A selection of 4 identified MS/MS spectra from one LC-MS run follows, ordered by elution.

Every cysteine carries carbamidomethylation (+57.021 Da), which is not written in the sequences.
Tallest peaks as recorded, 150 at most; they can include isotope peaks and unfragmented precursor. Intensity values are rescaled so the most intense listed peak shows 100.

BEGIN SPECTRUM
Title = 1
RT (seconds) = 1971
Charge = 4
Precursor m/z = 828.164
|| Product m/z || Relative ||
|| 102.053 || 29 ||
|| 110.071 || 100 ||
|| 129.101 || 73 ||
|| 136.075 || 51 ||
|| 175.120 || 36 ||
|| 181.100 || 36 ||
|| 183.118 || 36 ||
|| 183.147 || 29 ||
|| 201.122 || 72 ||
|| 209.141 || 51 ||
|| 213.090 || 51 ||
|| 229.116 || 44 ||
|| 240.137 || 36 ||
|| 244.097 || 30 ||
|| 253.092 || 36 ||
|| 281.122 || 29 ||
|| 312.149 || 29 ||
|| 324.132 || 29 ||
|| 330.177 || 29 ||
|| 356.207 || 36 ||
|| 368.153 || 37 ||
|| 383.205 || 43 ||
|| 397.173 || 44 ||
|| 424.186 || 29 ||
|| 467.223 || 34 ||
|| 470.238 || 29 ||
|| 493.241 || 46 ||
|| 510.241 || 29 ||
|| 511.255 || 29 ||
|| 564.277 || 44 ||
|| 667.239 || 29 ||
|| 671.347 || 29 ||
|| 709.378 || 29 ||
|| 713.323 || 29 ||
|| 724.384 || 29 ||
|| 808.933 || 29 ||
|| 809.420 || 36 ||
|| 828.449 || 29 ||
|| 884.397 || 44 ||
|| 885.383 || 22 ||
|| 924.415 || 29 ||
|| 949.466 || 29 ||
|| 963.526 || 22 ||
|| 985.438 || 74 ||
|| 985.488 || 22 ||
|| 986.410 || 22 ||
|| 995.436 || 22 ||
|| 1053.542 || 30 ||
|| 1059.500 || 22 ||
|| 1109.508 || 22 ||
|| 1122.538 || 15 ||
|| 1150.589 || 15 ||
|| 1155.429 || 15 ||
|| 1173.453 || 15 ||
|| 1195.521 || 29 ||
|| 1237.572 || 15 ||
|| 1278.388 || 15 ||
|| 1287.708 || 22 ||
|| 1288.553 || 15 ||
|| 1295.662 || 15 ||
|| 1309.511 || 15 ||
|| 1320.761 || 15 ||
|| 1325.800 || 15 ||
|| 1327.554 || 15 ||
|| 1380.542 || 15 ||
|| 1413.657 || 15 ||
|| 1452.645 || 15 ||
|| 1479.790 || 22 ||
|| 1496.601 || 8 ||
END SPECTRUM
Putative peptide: DLTPLKQQEPSLEHVPAVDQVTGNDQDHAK
Estimated probability: 0.90
Fragment annotation: y4 at 470.238, y6 at 713.323, y8 at 884.397, y9 at 985.438, b2 at 229.116, b9 at 1053.542, b10 at 1150.589, b13 at 1479.790, b14++ at 808.933, b22+++ at 809.420, y11-NH3 at 1195.521, a2 at 201.122, int. DHA at 324.132, int. PAVDQ at 511.255, int. PSLEH at 564.277, imm H at 110.071

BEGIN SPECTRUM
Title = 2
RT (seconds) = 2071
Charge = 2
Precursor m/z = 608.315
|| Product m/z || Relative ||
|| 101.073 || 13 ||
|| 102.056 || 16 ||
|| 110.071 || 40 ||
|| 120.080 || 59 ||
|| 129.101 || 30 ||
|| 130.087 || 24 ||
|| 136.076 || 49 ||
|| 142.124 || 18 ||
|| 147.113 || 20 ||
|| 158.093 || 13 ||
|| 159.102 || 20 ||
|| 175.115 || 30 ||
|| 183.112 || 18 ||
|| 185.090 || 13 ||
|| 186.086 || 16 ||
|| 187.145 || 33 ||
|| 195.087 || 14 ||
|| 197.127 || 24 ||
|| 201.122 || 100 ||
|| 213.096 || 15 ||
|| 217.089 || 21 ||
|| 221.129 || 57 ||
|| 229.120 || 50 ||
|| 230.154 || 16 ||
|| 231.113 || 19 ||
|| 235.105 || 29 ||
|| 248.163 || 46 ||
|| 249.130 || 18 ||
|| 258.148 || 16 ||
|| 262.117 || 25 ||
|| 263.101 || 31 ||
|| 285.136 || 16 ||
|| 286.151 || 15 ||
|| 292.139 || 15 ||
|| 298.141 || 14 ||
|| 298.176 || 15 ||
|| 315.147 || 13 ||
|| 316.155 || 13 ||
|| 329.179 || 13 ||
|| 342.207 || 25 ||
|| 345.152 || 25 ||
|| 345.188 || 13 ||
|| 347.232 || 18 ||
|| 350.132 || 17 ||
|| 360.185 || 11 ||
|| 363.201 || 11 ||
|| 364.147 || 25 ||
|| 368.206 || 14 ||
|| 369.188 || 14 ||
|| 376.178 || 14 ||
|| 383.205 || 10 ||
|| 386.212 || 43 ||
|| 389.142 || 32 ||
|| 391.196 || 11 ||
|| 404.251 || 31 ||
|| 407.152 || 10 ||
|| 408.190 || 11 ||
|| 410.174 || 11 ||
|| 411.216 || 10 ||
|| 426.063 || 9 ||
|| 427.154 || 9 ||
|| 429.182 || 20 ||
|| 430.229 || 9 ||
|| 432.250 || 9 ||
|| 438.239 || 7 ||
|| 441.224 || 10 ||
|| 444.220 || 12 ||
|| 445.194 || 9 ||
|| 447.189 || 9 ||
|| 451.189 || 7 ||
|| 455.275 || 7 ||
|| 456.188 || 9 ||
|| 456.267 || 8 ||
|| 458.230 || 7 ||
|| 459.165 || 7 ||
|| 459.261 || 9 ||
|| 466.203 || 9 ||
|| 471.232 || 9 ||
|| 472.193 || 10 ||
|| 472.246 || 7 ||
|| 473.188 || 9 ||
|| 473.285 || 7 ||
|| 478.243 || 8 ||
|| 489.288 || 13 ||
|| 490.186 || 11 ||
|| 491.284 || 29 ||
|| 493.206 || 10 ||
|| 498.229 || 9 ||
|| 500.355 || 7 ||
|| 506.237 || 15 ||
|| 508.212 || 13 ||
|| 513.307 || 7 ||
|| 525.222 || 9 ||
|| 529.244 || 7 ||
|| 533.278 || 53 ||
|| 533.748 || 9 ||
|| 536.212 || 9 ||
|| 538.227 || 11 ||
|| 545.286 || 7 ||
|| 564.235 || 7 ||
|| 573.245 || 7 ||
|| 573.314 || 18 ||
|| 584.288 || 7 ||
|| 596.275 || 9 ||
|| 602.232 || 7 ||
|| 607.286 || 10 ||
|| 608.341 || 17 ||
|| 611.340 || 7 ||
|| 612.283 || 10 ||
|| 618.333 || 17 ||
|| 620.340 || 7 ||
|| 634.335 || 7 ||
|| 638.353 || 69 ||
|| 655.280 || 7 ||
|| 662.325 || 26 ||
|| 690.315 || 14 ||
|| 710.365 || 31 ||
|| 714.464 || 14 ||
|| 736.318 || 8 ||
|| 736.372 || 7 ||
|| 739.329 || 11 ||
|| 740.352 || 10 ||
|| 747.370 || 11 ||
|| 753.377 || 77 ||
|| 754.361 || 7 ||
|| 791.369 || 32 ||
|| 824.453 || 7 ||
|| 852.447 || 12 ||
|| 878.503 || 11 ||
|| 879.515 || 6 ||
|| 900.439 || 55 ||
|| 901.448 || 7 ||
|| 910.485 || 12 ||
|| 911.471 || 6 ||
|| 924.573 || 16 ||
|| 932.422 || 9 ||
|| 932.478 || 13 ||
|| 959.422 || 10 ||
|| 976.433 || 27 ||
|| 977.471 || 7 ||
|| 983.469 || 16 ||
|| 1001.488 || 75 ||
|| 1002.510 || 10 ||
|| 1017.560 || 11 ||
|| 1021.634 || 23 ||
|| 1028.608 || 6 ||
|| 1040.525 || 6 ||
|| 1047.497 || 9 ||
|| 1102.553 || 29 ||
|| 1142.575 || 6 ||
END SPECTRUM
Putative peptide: ITTFDFSGVTK
Estimated probability: 0.99
Fragment annotation: y1 at 147.113, y2 at 248.163, y3 at 347.232, y4 at 404.251, y5 at 491.284, y6 at 638.353, y7 at 753.377, y8 at 900.439, y9 at 1001.488, y10 at 1102.553, y1-H2O at 129.101, y1-NH3 at 130.087, y2-H2O at 230.154, y6-H2O at 620.340, y9-H2O at 983.469, b2-H2O at 197.127, b3-H2O at 298.176, a2 at 187.145, int. FSGV at 391.196, int. FDF at 410.174, imm F at 120.080, y8 isotope at 901.448

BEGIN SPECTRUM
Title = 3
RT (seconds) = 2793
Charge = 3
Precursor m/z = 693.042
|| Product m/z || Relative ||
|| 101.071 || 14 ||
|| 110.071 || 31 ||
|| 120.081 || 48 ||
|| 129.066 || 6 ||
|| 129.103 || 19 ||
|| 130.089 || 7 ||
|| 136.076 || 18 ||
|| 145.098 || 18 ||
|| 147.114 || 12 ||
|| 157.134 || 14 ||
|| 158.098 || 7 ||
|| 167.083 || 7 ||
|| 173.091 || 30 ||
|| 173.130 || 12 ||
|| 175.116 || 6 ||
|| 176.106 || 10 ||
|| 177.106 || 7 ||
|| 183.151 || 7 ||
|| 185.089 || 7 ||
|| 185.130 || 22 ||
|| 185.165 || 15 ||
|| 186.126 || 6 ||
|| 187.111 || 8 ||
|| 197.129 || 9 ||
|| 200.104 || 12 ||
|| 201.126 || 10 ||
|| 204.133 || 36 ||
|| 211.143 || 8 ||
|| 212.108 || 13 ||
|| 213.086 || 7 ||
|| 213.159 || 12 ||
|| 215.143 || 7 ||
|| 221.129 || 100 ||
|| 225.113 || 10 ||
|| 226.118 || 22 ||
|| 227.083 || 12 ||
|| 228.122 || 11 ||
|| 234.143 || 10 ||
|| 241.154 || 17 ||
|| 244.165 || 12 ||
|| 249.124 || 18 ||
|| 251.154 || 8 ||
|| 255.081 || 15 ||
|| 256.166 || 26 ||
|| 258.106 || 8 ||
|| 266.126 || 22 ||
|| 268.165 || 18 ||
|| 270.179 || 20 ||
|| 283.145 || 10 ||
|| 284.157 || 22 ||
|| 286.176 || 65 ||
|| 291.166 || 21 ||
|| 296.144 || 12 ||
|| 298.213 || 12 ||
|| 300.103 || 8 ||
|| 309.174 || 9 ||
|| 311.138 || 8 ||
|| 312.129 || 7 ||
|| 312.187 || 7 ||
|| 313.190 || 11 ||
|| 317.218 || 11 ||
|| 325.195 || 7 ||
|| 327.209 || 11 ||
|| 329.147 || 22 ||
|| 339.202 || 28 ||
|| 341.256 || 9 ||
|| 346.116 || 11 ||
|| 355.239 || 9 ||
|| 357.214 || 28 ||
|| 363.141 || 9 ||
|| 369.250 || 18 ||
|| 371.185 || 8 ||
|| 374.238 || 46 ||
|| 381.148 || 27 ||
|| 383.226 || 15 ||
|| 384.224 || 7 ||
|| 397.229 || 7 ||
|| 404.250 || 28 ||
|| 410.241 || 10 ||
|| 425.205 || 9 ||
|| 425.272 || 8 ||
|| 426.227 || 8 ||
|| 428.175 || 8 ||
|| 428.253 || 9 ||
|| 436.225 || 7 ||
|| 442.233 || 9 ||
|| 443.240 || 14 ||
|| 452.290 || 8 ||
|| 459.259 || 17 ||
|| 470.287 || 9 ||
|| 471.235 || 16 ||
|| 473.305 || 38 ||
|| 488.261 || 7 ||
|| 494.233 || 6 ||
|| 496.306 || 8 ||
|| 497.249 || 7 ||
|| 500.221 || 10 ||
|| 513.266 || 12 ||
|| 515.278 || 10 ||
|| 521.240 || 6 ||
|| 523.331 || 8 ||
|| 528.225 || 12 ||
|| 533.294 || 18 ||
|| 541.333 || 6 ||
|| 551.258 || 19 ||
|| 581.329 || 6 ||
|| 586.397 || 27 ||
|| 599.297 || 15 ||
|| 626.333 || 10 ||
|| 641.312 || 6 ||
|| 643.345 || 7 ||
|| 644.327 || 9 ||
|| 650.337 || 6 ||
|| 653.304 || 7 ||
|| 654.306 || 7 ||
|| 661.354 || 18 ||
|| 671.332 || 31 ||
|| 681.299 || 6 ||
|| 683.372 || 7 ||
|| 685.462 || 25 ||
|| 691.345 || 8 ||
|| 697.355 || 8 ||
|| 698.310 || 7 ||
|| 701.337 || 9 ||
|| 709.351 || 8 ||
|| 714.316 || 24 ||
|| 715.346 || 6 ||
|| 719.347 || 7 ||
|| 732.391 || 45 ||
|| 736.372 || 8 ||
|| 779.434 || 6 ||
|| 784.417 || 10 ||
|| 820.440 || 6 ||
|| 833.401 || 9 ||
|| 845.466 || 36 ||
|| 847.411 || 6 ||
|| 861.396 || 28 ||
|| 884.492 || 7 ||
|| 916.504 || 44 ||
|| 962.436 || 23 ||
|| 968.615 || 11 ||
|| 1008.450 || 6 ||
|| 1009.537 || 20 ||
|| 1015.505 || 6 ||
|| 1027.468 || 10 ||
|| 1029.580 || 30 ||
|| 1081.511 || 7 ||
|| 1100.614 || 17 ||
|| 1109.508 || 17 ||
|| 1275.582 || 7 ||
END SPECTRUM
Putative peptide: TFYGLHQDFPSVVIVGLGK
Estimated probability: 0.99
Fragment annotation: y1 at 147.114, y2 at 204.133, y3 at 317.218, y4 at 374.238, y5 at 473.305, y6 at 586.397, y7 at 685.462, y10 at 968.615, b2 at 249.124, b6 at 719.347, b7 at 847.411, b8 at 962.436, b9 at 1109.508, y1-H2O at 129.103, y1-NH3 at 130.089, y2-H2O at 186.126, y2-NH3 at 187.111, y4-NH3 at 357.214, b6-H2O at 701.337, b11-H2O at 1275.582, a2 at 221.129, a9 at 1081.511, int. SVV-H2O at 268.165, int. SVV at 286.176, int. VIVG at 369.250, int. PSVV at 383.226, int. YGLH at 471.235, int. LHQD at 494.233, int. HQDF at 528.225, imm Q at 101.071, imm H at 110.071, imm F at 120.081, imm Y at 136.076

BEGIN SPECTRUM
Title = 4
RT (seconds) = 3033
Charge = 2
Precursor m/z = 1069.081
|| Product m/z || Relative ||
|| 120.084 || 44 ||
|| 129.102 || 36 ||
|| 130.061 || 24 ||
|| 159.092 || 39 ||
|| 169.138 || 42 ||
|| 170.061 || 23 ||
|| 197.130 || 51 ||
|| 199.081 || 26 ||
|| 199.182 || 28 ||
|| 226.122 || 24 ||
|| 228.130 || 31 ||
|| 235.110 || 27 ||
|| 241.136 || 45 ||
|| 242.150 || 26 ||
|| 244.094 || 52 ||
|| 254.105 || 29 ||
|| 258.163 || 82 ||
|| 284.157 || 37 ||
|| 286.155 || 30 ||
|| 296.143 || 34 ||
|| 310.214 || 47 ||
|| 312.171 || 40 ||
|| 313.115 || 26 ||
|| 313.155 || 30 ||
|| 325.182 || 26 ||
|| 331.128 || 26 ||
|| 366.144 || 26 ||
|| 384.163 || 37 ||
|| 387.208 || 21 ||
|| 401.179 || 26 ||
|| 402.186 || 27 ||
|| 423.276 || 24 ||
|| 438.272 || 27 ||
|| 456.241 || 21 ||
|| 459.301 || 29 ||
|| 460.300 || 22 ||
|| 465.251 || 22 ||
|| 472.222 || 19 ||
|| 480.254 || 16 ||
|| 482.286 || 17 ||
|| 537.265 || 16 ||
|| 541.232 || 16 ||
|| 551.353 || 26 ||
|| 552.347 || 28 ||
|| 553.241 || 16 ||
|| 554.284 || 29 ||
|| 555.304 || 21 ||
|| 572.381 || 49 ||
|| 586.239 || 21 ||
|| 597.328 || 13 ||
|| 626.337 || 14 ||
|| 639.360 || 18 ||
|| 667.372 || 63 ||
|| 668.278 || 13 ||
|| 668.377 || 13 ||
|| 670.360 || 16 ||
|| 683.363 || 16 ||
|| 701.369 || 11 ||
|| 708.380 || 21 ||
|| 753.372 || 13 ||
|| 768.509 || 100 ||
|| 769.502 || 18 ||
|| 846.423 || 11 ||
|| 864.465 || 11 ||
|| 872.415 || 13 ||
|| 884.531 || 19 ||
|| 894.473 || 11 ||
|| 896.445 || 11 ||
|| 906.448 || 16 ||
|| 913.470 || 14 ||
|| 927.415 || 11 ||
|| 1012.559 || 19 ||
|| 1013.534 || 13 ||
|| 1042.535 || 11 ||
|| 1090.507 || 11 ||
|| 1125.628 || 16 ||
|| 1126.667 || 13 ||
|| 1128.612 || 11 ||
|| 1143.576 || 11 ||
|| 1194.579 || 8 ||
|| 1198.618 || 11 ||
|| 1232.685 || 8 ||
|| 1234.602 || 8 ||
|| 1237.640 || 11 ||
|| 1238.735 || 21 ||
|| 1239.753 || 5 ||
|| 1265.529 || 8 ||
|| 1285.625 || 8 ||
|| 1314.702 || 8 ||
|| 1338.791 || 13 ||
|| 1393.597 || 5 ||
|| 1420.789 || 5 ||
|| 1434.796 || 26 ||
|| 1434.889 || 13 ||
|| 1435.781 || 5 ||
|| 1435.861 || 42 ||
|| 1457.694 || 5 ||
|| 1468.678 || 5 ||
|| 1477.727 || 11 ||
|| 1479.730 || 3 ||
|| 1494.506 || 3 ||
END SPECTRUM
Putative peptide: WVDQSSPVLLEDPVIGALAK
Estimated probability: 0.90
Fragment annotation: y5 at 459.301, y6 at 572.381, y8 at 768.509, y10 at 1012.559, y12 at 1238.735, b2 at 286.155, b3 at 401.179, y1-H2O at 129.102, a2 at 258.163, imm W at 159.092

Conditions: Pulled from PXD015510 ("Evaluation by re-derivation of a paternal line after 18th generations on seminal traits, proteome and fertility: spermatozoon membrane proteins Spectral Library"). Origin (species): Oryctolagus cuniculus cuniculus. Pooled sperm membrane protein extracts resolved by 1D SDS-PAGE, 5 gel slices in-gel trypsin digested; nanoLC C18 30-min gradient on TripleTOF 5600, data-dependent acquisition for SWATH spectral library. Sample details: strain: paternal line R; material: spermatozoa. Digestion of the proteins employed trypsin. Which instrument? TripleTOF 5600.